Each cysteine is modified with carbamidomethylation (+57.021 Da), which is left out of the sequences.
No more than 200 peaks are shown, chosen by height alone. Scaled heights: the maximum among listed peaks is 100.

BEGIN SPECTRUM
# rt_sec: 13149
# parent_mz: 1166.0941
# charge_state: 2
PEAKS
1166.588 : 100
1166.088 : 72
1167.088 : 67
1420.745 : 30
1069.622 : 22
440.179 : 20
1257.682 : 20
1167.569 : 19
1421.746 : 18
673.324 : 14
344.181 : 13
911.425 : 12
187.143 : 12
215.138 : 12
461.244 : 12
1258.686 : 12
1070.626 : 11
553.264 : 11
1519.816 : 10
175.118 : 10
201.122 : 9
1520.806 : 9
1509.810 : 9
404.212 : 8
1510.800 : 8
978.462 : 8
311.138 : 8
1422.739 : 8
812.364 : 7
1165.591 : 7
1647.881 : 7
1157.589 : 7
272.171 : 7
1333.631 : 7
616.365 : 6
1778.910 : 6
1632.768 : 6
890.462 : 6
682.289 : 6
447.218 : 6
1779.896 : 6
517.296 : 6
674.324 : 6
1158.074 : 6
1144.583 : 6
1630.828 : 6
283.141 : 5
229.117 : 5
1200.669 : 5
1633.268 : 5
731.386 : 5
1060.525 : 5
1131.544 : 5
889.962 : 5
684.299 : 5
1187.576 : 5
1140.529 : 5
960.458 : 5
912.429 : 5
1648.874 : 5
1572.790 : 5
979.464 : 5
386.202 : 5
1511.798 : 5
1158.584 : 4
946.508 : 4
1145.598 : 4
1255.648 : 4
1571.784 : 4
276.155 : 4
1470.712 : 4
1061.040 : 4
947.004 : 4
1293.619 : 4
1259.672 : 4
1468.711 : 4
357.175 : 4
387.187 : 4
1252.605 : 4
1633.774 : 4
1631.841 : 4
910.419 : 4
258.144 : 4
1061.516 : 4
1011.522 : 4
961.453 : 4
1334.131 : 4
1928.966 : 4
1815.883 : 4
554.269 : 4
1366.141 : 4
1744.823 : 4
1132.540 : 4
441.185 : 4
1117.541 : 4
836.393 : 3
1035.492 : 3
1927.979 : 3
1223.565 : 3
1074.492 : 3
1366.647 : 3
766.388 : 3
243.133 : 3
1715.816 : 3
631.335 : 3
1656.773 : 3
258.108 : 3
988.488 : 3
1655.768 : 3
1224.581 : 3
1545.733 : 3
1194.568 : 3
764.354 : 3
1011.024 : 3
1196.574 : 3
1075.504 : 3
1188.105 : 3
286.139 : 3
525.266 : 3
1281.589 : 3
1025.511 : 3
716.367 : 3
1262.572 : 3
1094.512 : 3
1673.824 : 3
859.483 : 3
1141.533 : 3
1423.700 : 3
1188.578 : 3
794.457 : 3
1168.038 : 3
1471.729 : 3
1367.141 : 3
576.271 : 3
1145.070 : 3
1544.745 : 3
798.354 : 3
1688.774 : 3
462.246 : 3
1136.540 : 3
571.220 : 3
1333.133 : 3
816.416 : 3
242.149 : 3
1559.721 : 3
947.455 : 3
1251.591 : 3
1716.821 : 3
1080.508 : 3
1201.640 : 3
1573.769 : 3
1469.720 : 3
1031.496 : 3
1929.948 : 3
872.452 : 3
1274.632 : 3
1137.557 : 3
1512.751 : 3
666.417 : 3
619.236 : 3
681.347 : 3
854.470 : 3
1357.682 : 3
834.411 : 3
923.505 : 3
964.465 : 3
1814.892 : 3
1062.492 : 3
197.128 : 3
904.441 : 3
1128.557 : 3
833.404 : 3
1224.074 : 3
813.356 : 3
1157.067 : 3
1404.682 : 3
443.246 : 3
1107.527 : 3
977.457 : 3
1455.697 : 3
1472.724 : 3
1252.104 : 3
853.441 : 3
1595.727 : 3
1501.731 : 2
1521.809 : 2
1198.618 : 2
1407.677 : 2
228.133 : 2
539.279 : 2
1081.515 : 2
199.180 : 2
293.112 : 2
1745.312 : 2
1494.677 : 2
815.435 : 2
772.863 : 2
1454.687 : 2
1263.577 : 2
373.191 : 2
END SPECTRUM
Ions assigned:
- 215.138: internal EI-28
- 228.133: internal QV
- 242.149: internal IQ
- 243.133: internal EI
- 258.108: internal QE
- 258.144: y(2)-18
- 276.155: y(2)
- 283.141: a(2)
- 293.112: internal YE
- 311.138: b(2)
- 373.191: internal IMQ
- 386.202: y(3)-18
- 387.187: y(3)-17
- 404.212: y(3)
- 440.179: b(3)
- 441.185: b(3)+i
- 517.296: y(4)
- 525.266: a(4)
- 553.264: b(4)
- 554.269: b(4)+i
- 616.365: y(5)
- 666.417: internal PLKDVI
- 684.299: b(5)
- 731.386: y(6)
- 812.364: b(6)
- 815.435: y(14)-18(2+)
- 859.483: y(7)
- 889.962: y(15)(2+)
- 890.462: y(15)(2+)+i
- 911.425: b(7)
- 912.429: b(7)+i
- 946.508: y(16)(2+)
- 947.004: y(16)(2+)+i
- 1011.024: y(17)(2+)
- 1011.522: y(17)(2+)+i
- 1069.622: y(9)
- 1070.626: y(9)+i
- 1074.492: b(8)
- 1075.504: b(8)+i
- 1166.088: parent(2+)
- 1166.588: parent(2+)+i
- 1167.088: parent(2+)+2i
- 1200.669: y(10)
- 1257.682: y(11)
- 1258.686: y(11)+i
- 1420.745: y(12)
- 1421.746: y(12)+i
- 1422.739: y(12)+2i
- 1454.687: b(12)-18
- 1455.697: b(12)-18+i
- 1519.816: y(13)
- 1630.828: y(14)-17
- 1631.841: y(14)-17+i
- 1647.881: y(14)
- 1648.874: y(14)+i
- 1715.816: b(14)
- 1716.821: b(14)+i
- 1778.910: y(15)
- 1814.892: b(15)
- 1815.883: b(15)+i
- 1927.979: b(16)
- 1928.966: b(16)+i
Top candidate: FYEIMQVYGMPLKDVIQEK - almost certain, 99%
Intensity explained: 52%; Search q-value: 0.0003; Residues whose order the peaks leave open: F1-Y2, P11-L12, E18-K19

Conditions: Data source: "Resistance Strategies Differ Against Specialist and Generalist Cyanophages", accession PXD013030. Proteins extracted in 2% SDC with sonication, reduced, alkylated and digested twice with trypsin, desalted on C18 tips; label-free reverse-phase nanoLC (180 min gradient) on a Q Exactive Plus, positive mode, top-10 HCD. Sample conditions: organism: Synechococcus; treatment: cyanophage infection. The digestion used trypsin. Peptide fragmentation: HCD.